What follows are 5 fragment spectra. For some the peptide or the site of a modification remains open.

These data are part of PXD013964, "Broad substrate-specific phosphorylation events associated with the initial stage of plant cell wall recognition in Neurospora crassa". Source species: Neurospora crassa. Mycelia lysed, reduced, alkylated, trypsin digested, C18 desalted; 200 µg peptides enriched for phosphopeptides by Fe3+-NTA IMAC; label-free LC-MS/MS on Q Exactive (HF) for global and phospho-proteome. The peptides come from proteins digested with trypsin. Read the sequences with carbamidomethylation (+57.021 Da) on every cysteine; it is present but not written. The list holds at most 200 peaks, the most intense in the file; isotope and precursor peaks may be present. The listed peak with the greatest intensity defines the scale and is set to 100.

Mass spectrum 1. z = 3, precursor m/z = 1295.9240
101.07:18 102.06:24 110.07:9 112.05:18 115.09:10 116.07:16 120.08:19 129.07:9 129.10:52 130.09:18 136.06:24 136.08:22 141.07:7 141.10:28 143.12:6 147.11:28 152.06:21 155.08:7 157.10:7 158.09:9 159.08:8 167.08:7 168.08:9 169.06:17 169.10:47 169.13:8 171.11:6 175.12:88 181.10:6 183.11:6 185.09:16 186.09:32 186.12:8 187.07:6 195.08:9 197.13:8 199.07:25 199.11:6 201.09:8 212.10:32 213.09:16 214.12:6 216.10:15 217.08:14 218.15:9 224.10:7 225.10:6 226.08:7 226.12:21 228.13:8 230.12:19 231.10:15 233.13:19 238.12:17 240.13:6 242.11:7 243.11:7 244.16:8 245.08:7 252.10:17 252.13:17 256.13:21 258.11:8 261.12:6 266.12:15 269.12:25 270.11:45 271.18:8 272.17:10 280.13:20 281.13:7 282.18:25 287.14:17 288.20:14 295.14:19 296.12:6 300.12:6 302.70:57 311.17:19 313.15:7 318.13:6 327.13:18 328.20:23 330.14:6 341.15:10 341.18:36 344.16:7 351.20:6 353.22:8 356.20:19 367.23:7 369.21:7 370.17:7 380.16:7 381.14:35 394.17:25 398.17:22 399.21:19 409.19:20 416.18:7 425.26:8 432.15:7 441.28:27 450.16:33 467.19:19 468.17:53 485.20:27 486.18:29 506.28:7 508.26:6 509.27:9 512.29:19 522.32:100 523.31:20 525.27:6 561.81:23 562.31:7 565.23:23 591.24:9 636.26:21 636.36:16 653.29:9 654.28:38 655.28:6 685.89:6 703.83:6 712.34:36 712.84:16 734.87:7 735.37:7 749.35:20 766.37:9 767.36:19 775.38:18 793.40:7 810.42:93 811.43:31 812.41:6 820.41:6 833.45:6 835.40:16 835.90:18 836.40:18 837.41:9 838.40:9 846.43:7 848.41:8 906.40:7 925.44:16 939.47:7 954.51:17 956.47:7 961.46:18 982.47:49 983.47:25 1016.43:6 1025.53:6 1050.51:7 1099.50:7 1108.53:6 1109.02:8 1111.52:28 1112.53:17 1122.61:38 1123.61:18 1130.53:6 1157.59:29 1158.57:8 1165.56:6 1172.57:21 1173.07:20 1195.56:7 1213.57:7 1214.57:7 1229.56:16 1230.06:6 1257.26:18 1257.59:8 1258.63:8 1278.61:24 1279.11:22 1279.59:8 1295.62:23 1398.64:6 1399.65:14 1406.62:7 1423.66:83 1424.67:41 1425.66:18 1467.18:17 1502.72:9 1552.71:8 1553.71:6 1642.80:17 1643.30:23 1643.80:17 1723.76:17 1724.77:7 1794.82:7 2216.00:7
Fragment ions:
a1 101.07
immonium E 102.06
immonium H 110.07
internal AG 129.07
internal GT-H2O 141.07
internal PA-CO 141.10
internal SP-CO 157.10
a2 158.09
internal GT 159.08
internal SP-H2O 167.08
b2-H2O 168.08
b2-NH3 169.06
internal PA 169.10
internal TP-CO 171.11
y1 175.12
internal TP-H2O 181.10
internal SP 185.09
b2 186.09
internal EG 187.07
internal ES-H2O 199.07
internal TP 199.11
internal NP 212.10
internal PD 213.09
internal SQ 216.10
internal ES 217.08
internal QE-CO 230.12
internal TE 231.10
internal SPA-H2O 238.12
internal AGN 243.11
internal SPA 256.13
internal QE 258.11
b3-H2O 269.12
b3-NH3 270.11
y2-NH3 271.18
internal PAL 282.18
b3 287.14
y2 288.20
internal PSQ-H2O 295.14
internal PSQ 313.15
internal NEP 341.15
internal PDK 341.18
internal PALA 353.22
internal SPAL 369.21
b4-H2O 398.17
b4 416.18
y3 425.26
b5-H2O 485.20
b5-NH3 486.18
y4 522.32
y4 isotope 523.31
y5 636.36
b7-H2O 653.29
b7-NH3 654.28
b7-NH3 isotope 655.28
y13^2 712.34
y13^2 isotope 712.84
b8-H2O 766.37
b8-NH3 767.36
y7-NH3 793.40
y7 810.42
y7 isotope 811.43
b9-NH3 838.40
y8 925.44
b10 956.47
y9 982.47
y9 isotope 983.47
y22-H3PO4^2 1108.53
y22-H3PO4^2 isotope 1109.02
y10 1111.52
y10 isotope 1112.53
b12 1130.53
y23-H3PO4^2 1172.57
y23-H3PO4^2 isotope 1173.07
b13-H2O 1213.57
b13-H2O isotope 1214.57
y25-H3PO4^2 1278.61
y25-H3PO4^2 isotope 1279.11
y13-NH3 1406.62
y13 1423.66
y13 isotope 1424.67
b15-H2O 1425.66
y14 1552.71
y14 isotope 1553.71
y33-H3PO4^2 1642.80
y33-H3PO4^2 isotope 1643.30
y33-H3PO4^2 2nd isotope 1643.80
y16 1723.76
y16 isotope 1724.77
y17 1794.82
Best candidate: QGTESPALATSSTPDKPAS(+79.97)LAAGNEPSQEGDSSNPHIR with an M+1 precursor
How sure: moderate
Precursor neutral mass: 3884.750 Da (M+1 peak)

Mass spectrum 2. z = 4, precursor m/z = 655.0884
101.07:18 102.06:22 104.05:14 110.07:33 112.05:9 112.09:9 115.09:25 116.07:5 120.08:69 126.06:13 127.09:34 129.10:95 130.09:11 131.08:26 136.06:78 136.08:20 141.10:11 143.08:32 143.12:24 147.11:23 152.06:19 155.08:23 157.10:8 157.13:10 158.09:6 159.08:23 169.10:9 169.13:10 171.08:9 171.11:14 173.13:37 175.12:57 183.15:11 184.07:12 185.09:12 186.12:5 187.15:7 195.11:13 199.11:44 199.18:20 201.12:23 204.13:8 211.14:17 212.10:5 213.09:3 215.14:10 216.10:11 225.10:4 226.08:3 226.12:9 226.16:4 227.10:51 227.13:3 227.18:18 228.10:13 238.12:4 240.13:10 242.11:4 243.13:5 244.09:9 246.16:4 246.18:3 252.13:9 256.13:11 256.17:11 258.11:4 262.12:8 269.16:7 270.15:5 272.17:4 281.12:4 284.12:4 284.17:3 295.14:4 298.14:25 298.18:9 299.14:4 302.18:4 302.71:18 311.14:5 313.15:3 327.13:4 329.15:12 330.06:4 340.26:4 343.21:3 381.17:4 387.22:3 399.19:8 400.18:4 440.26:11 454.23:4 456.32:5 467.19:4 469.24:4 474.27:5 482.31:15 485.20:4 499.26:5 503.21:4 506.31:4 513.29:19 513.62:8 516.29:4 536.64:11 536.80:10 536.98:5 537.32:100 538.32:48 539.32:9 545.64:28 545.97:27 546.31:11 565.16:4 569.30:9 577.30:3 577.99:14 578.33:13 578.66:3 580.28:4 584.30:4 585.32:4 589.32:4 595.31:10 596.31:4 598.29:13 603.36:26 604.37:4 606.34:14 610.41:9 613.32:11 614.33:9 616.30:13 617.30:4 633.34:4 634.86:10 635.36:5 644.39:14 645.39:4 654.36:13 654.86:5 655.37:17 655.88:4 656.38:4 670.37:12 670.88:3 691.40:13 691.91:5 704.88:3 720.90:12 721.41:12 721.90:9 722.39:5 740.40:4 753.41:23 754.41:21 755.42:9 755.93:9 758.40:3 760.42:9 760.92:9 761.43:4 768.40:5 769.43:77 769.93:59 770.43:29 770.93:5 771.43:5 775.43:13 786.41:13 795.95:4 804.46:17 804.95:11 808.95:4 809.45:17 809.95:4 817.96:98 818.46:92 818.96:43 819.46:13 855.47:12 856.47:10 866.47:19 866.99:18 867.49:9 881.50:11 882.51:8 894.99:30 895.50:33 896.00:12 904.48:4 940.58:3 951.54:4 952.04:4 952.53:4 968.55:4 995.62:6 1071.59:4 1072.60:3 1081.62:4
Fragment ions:
immonium E 102.06
immonium R-NH3 112.09
immonium F 120.08
a2 131.08
y1-NH3 158.09
b2 159.08
y1 175.12
internal GPP 252.13
internal PTA 270.15
internal APE 298.14
internal APE isotope 299.14
b4-H3PO4 329.15
internal TAPE 399.19
y4 482.31
b6-H3PO4 503.21
y13^3 513.29
y13^3 isotope 513.62
y14^3 545.64
y14^3 isotope 545.97
y14^3 2nd isotope 546.31
y15^3 577.99
y15^3 isotope 578.33
y15^3 2nd isotope 578.66
y5 610.41
b7-H3PO4 616.30
b7-H3PO4 isotope 617.30
y10^2 634.86
y10^2 isotope 635.36
y11^2 670.37
y12^2 720.90
y12^2 isotope 721.41
y13-H2O^2 760.42
y13-NH3^2 760.92
y13-NH3^2 isotope 761.43
y13^2 769.43
y13^2 isotope 769.93
y13^2 2nd isotope 770.43
y13^2 3rd isotope 770.93
b9-H3PO4 786.41
y14-H2O^2 808.95
y14-NH3^2 809.45
y14-NH3^2 isotope 809.95
y14^2 817.96
y14^2 isotope 818.46
y14^2 2nd isotope 818.96
y14^2 3rd isotope 819.46
y15^2 866.47
y16^2 894.99
y16^2 isotope 895.50
y16^2 2nd isotope 896.00
y17^2 951.54
y17^2 isotope 952.04
Best candidate: SAS(+79.97)TSSILGPPPTAPERFEKPPLR with an M+2 precursor
How sure: weak
Competing matches: SASTSS(+79.97)ILGPPPTAPERFEKPPLR with an M+2 precursor (very weak); SAST(+79.97)SSILGPPPTAPERFEKPPLR with an M+2 precursor (very weak); SASTS(+79.97)SILGPPPTAPERFEKPPLR with an M+2 precursor (very weak)
Positional isomers that this scan does not fully resolve.
Precursor neutral mass: 2616.324 Da (M+2 peak)

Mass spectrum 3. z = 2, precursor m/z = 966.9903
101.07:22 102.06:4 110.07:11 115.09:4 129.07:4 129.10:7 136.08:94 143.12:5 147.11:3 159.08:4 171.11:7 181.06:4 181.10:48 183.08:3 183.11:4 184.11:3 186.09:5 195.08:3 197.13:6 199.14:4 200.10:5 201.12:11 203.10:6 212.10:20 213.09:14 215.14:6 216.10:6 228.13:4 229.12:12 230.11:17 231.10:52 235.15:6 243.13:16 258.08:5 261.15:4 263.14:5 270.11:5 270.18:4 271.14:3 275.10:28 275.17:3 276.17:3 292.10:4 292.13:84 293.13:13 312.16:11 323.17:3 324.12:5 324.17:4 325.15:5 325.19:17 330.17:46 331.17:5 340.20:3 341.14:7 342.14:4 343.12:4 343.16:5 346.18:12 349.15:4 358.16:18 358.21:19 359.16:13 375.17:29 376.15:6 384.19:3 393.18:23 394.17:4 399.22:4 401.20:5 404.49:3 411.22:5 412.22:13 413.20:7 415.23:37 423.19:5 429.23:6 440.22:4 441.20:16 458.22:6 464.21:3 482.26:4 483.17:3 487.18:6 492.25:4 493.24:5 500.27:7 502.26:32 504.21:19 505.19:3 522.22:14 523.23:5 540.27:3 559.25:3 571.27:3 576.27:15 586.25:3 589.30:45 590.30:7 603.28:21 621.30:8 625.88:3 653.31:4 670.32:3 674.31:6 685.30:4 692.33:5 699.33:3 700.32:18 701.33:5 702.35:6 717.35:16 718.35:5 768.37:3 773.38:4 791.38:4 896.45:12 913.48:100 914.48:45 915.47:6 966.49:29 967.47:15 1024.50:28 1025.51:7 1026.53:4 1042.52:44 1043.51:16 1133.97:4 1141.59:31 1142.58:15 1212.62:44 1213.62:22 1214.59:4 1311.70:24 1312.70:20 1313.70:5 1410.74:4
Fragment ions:
immonium Q 101.07
immonium E 102.06
y1-H2O 129.10
immonium Y 136.08
internal VA-CO 143.12
y1 147.11
internal VA 171.11
internal PN-CO 184.11
internal PV 197.13
internal VV 199.14
internal EV-CO 201.12
internal TE-CO 203.10
internal PN 212.10
internal TE-H2O 213.09
internal QS 216.10
internal VQ 228.13
internal EV 229.12
internal QT 230.11
internal TE 231.10
y2 261.15
internal VVA 270.18
b2-NH3 275.10
b2 292.13
b2 isotope 293.13
internal TEV-H2O 312.16
internal PVQ 325.19
internal TEV 330.17
internal TEV isotope 331.17
y3-H2O 340.20
y3 358.21
b3-H2O 375.17
b3-NH3 376.15
b3 393.18
internal EVVA 399.22
internal PVQS 412.22
y4 415.23
internal TEVV 429.23
internal QTEV 458.22
y5 502.26
b4-H2O 504.21
b4-NH3 505.19
b4 522.22
y6 589.30
y6 isotope 590.30
b5-H2O 603.28
y7-NH3 700.32
y7-NH3 isotope 701.33
b6-H2O 702.35
y7 717.35
y7 isotope 718.35
b7-H2O 773.38
y9-NH3 896.45
y9 913.48
y9 isotope 914.48
p^2 966.49
y10-H2O 1024.50
y10-H2O isotope 1025.51
y10 1042.52
y11 1141.59
y12 1212.62
y12 isotope 1213.62
y13 1311.70
y13 isotope 1312.70
y13 2nd isotope 1313.70
Best candidate: YQTEVVAVEPVQSSGPNK with an M+1 precursor
How sure: very strong
Modified residues: none
Calculated mass: 1930.9636 Da
Bond coverage: 15 of 17
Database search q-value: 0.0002
Precursor neutral mass: 1931.966 Da (M+1 peak)

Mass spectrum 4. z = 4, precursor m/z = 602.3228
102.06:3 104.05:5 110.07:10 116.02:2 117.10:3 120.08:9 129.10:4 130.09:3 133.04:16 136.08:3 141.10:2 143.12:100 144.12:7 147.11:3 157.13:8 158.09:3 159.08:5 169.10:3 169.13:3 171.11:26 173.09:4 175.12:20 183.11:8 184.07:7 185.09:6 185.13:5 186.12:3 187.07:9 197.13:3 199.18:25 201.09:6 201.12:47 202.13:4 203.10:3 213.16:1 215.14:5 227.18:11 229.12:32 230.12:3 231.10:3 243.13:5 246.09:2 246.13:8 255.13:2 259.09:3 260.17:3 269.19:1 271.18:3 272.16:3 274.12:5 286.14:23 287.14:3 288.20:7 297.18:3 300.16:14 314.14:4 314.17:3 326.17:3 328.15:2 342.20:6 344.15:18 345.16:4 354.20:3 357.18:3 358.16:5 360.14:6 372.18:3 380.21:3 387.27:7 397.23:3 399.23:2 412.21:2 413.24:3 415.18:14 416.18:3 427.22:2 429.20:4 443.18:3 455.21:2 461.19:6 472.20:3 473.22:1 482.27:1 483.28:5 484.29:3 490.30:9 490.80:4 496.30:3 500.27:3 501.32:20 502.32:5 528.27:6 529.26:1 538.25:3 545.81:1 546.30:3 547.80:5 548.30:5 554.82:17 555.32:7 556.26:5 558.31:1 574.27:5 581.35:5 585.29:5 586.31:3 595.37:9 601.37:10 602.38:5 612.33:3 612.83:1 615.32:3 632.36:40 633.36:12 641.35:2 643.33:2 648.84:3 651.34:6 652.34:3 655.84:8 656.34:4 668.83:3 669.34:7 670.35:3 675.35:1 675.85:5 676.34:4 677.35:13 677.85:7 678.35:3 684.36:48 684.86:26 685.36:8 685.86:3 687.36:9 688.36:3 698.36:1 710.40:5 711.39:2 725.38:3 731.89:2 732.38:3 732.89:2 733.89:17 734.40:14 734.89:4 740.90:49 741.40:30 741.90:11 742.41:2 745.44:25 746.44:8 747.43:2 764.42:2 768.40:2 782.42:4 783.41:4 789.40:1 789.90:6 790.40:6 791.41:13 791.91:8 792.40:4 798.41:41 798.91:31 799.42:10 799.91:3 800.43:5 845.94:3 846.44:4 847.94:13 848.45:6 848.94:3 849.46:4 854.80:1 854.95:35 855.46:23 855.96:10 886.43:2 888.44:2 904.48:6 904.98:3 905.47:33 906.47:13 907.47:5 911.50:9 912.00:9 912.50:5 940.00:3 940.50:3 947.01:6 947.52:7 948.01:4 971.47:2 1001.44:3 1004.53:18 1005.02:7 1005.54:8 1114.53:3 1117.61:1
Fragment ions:
immonium E 102.06
immonium H 110.07
a2 143.12
a2 isotope 144.12
internal AL-CO 157.13
internal DA-CO 159.08
b2 171.11
internal AL 185.13
internal DA 187.07
internal LL-CO 199.18
internal ID-CO 201.12
internal ID-CO isotope 202.13
internal EL-CO 215.14
internal LL 227.18
internal ID 229.12
internal ID isotope 230.12
internal EL 243.13
y2 260.17
b3 286.14
b3 isotope 287.14
internal LDA 300.16
internal DVV 314.17
internal IDL 342.20
internal DLD 344.15
internal DEL 358.16
y3-NH3 380.21
y3 397.23
b4 399.23
internal LDAL 413.24
internal DLDA 415.18
internal DLDA isotope 416.18
internal LRDV 484.29
y8^2 490.30
y8^2 isotope 490.80
y4 496.30
y9-H2O^2 545.81
y9-NH3^2 546.30
y9^2 554.82
y9^2 isotope 555.32
b6 585.29
y5 595.37
y10^2 612.33
y10^2 isotope 612.83
y11^2 655.84
y11^2 isotope 656.34
y12-H2O^2 675.35
y12-NH3^2 675.85
y12^2 684.36
y12^2 isotope 684.86
y12^2 2nd isotope 685.36
y12^2 3rd isotope 685.86
b7 698.36
y6 710.40
y13-H2O^2 731.89
y13-NH3^2 732.38
y13^2 740.90
y13^2 isotope 741.40
y13^2 2nd isotope 741.90
y13^2 3rd isotope 742.41
y14-H2O^2 789.40
y14-NH3^2 789.90
y14-NH3^2 isotope 790.40
y14^2 798.41
y14^2 isotope 798.91
y14^2 2nd isotope 799.42
y15-H2O^2 845.94
y15-NH3^2 846.44
y15^2 854.95
y15^2 isotope 855.46
y15^2 2nd isotope 855.96
y16^2 911.50
y16^2 isotope 912.00
y16^2 2nd isotope 912.50
y17^2 947.01
y18^2 1004.53
Best candidate: GIDLDALLDLGSDELRDVVHAR(+14.02)
How sure: weak
Competing matches: GIDLDALLDLGSDELRD(+14.02)VVHAR (very weak)
Positional isomers that this scan does not fully resolve.
Precursor neutral mass: 2405.262 Da

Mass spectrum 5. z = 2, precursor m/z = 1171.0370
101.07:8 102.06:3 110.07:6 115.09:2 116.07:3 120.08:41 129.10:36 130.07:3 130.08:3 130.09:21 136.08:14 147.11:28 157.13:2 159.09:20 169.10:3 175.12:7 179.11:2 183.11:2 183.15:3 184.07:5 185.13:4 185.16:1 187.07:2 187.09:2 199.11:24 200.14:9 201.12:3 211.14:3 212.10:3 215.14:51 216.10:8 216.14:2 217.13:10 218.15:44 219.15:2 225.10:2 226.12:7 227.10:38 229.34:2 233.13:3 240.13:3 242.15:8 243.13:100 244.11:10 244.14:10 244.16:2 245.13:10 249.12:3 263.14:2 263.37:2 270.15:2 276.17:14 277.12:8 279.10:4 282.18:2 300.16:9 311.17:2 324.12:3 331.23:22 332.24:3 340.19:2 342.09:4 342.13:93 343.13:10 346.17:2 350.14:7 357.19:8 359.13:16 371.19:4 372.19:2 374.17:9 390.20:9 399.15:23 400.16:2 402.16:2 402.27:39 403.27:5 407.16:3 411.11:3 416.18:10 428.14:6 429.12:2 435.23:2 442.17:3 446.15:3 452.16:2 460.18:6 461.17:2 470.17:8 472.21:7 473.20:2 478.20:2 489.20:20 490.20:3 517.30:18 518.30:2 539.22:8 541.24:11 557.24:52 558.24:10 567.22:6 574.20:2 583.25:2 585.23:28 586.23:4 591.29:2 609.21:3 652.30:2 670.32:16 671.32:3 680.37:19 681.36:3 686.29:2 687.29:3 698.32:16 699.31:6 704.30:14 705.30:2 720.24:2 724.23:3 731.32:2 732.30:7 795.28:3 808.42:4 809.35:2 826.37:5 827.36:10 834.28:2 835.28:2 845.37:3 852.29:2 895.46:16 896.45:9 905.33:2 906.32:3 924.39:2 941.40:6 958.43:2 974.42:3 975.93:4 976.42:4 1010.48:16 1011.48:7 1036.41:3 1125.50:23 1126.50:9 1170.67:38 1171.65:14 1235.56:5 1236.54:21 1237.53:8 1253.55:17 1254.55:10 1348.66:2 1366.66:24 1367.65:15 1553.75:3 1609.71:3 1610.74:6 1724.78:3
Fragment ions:
immonium Q 101.07
immonium E 102.06
immonium F 120.08
y1-H2O 129.10
y1-NH3 130.09
immonium Y 136.08
y1 147.11
internal AL-CO 157.13
immonium W 159.09
internal AL 185.13
internal DA 187.07
internal PE-CO 199.11
y2-H2O 200.14
y2-NH3 201.12
a2 215.14
internal SQ 216.10
a2 isotope 216.14
internal FP-CO 217.13
y2 218.15
y2 isotope 219.15
internal PE 227.10
internal LQ 242.15
b2 243.13
internal GW 244.11
b2 isotope 244.14
internal FP 245.13
internal EF-CO 249.12
internal EF 277.12
internal YD 279.10
internal DAL 300.16
internal PED-H2O 324.12
y3 331.23
y3 isotope 332.24
internal PED 342.13
internal PED isotope 343.13
internal YDA 350.14
internal DGW 359.13
internal DALA 371.19
b3-H2O 372.19
internal EFP 374.17
b3 390.20
internal PEDG 399.15
internal PEDG isotope 400.16
y4 402.27
y4 isotope 403.27
internal QYD 407.16
internal QDDS 446.15
internal QYDA 478.20
internal FPED 489.20
internal FPED isotope 490.20
y5 517.30
internal PEDGW 585.23
internal PEDGW isotope 586.23
y6 680.37
internal PEDGWL 698.32
b6 731.32
y7 808.42
y8 895.46
y8 isotope 896.45
b8 974.42
y17^2 975.93
y9 1010.48
y10 1125.50
y10 isotope 1126.50
y11-H2O 1235.56
y11-NH3 1236.54
y11 1253.55
y11 isotope 1254.55
y12-H2O 1348.66
y12 1366.66
y15 1724.78
Best candidate: IEFPEDGWLQDDSQYDALAK with an M+1 precursor
How sure: very strong
Modified residues: none
Calculated mass: 2339.0594 Da
Bond coverage: 16 of 19
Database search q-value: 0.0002
Precursor neutral mass: 2340.059 Da (M+1 peak)